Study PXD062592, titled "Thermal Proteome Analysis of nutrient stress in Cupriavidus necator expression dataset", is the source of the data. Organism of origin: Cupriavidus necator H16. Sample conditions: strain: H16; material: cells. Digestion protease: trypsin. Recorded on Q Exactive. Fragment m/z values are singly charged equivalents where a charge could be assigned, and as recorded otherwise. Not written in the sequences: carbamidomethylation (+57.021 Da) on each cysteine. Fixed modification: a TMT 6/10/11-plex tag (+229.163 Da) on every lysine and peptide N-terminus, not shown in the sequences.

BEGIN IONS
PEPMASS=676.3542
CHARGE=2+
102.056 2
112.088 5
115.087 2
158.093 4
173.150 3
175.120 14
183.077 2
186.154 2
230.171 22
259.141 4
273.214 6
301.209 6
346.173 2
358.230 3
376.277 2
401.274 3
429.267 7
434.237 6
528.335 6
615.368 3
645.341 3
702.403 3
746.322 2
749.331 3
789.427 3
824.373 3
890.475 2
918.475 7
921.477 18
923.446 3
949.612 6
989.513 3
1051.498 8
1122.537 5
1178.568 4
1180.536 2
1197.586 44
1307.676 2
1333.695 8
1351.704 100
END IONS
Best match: AGAVSSSEASTR
Match confidence: 99%
Molecular formula: C51[13C]4H95N16[15N]O22
Calculated monoisotopic mass: 1350.6942 Da
Share of listed intensity explained: 68%
Cleavages seen: 10 of 11
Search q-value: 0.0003
Protein's organism: Cupriavidus necator
Precursor neutral mass: 1350.694 Da
Specificity: one end was not made by the enzyme
Order not fixed by the main ion series: S10-T11
Assignments: 175.120 = y1 +R, 434.237 = y4 +AST, 824.373 = y8, 923.446 = y9 +V, 1051.498 = y11 +GA, 301.209 = b1 +A, 358.230 = b2 +G, 429.267 = b3 +A, 528.335 = b4 +V, 615.368 = b5 +S, 702.403 = b6 +S, 789.427 = b7 +S, 918.475 = b8 +E, 989.513 = b9 +A, 158.093 = y1-NH3, 259.141 = y2-NH3, 346.173 = y3-NH3, 273.214 = a1, 401.274 = a3, 890.475 = a8, 1351.704 = parent, 102.056 = imm(E), 112.088 = imm(R-NH3), 230.171 = whole tag